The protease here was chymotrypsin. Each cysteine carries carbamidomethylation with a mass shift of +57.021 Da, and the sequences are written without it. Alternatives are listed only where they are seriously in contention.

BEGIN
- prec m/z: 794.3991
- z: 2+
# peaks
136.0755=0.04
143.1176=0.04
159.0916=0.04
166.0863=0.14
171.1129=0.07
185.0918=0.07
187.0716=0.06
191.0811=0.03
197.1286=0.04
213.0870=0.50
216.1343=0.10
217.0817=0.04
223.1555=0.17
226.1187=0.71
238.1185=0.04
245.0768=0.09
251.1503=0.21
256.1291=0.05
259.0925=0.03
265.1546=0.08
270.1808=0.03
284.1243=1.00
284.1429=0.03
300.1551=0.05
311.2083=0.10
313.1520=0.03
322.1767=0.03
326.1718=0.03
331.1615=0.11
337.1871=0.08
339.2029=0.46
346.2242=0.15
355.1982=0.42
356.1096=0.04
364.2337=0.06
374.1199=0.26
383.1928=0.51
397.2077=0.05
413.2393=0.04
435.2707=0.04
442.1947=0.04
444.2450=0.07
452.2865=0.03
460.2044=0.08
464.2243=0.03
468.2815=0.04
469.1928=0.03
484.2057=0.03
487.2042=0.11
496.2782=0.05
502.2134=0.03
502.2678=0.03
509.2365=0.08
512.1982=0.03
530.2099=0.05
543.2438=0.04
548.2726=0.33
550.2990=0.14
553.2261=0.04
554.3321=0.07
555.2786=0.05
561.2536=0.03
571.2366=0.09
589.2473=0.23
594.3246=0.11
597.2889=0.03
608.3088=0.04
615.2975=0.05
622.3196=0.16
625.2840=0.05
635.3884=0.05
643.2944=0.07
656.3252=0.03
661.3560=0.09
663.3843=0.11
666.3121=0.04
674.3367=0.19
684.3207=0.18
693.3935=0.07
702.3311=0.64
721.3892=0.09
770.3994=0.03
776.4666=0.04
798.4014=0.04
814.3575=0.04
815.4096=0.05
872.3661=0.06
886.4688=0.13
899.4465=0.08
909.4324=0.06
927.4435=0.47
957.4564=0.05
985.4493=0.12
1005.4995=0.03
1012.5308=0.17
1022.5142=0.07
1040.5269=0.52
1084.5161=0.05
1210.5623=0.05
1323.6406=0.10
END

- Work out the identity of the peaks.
  m/z 166.0863: y1
m/z 265.1546: y2
m/z 548.2726: y5
m/z 661.3560: y6
m/z 886.4688: y8
m/z 216.1343: b2
m/z 331.1615: b3
m/z 460.2044: b4
m/z 589.2473: b5
m/z 702.3311: b6
m/z 927.4435: b8
m/z 464.2243: b8²⁺
m/z 1040.5269: b9
m/z 1323.6406: b12
m/z 313.1520: b3-H2O
m/z 442.1947: b4-H2O
m/z 571.2366: b5-H2O
m/z 684.3207: b6-H2O
m/z 909.4324: b8-H2O
m/z 1022.5142: b9-H2O
m/z 561.2536: a5
m/z 674.3367: a6
m/z 899.4465: a8
m/z 1012.5308: a9
m/z 284.1243: int. PDA
m/z 326.1718: int. IPD
m/z 339.2029: int. IPQ
m/z 356.1096: int. DEE-H2O
m/z 374.1199: int. DEE
m/z 383.1928: int. PDAV
m/z 397.2077: int. IPDA
m/z 452.2865: int. IPQI
m/z 487.2042: int. DEEI
m/z 502.2134: int. KDEE
m/z 622.3196: int. PQIPDA

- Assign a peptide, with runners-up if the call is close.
  SKDEEIPQIPDAVF, 99%

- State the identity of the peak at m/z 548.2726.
  m/z 548.2726 is assigned as y5, that is, the last 5 residues (PDAVF), charge 1+.